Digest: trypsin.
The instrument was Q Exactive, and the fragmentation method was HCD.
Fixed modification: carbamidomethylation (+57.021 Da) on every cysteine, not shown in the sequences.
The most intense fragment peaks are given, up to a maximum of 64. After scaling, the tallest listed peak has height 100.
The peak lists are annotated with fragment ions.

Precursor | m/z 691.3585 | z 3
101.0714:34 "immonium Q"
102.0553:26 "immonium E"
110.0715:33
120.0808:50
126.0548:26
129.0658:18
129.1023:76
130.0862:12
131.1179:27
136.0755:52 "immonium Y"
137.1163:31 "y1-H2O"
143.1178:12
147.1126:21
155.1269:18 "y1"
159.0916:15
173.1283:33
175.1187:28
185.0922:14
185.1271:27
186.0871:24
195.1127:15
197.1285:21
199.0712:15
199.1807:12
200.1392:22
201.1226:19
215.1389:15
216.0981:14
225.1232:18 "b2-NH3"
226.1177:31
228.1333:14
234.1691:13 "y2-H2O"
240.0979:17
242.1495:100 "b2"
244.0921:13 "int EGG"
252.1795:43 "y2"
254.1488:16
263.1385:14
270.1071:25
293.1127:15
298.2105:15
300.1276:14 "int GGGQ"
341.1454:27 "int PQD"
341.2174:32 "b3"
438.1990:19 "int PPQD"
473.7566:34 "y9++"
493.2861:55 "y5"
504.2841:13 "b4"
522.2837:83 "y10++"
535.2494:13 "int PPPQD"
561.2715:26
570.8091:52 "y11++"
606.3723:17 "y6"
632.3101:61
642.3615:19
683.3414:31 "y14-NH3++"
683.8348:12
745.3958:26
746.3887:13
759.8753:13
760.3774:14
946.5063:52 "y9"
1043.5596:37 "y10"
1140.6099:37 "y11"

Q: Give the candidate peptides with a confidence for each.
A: LQVYEGGGQPPPQDLPGSPK[+8.0142]
Estimated confidence: near certain, 99%

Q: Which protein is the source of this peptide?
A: Kinesin-like protein KIF18B (KIF18B, Q86Y91), residues 387 to 406.

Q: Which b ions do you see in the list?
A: b2, b3 and b4.

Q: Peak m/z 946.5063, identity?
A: Identity of m/z 946.5063: y9 - the last 9 residues (PQDLPGSPK), charge 1+.